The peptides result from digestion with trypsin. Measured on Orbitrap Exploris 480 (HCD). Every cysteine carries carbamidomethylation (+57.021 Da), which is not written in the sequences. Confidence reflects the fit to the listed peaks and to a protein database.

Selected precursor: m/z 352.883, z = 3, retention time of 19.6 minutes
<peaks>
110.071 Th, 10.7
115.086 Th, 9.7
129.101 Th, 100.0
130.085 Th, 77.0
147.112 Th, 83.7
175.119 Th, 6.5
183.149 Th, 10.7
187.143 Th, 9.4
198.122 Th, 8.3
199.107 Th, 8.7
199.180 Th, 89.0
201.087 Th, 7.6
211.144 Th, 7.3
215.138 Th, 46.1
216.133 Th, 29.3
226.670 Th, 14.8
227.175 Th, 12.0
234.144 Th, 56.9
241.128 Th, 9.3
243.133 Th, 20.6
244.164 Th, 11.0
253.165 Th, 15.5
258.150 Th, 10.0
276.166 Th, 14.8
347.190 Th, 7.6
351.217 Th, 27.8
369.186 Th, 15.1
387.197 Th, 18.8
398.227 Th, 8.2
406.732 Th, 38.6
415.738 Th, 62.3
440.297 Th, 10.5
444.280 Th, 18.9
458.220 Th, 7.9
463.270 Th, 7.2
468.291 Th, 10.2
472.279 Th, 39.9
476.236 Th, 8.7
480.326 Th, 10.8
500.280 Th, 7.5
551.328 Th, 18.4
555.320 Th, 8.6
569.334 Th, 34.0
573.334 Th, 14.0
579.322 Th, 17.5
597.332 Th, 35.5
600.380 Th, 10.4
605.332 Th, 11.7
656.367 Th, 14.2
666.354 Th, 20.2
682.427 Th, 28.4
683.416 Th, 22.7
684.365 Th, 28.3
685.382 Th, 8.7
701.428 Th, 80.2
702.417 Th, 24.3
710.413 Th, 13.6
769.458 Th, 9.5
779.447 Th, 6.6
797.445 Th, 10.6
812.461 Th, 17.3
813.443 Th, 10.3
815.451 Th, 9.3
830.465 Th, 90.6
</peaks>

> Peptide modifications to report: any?
No, nothing to report.

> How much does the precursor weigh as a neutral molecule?
In daltons, 1055.627, from (m/z − 1.00728) × 3.

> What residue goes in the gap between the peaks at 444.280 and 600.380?
With a residue mass of 156.101, arginine (R) matches the gap of 156.100.

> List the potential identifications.
IIETRPISK
Certainty: 99%

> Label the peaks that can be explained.
y1-H2O at 129.101 | y1-NH3 at 130.085 | y1 at 147.112 | internal PI-CO at 183.149 | a2 at 199.180 | internal PI at 211.144 | internal IE-CO at 215.138 | y2-H2O at 216.133 | b2 at 227.175 | y2 at 234.144 | internal IE at 243.133 | y6++ at 351.217 | internal ETR-H2O at 369.186 | internal ETR at 387.197 | y7-H2O++ at 406.732 | y7++ at 415.738 | y4 at 444.280 | y8-H2O++ at 463.270 | internal TRPI at 468.291 | y8++ at 472.279 | internal IETR at 500.280 | y5 at 600.380 | y6-H2O at 683.416 | y6 at 701.428 | b6 at 710.413 | y7-H2O at 812.461 | y7-NH3 at 813.443 | y7 at 830.465

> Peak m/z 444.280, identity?
That's y4 at m/z 444.280, in other words the last 4 residues (PISK), charge 1+.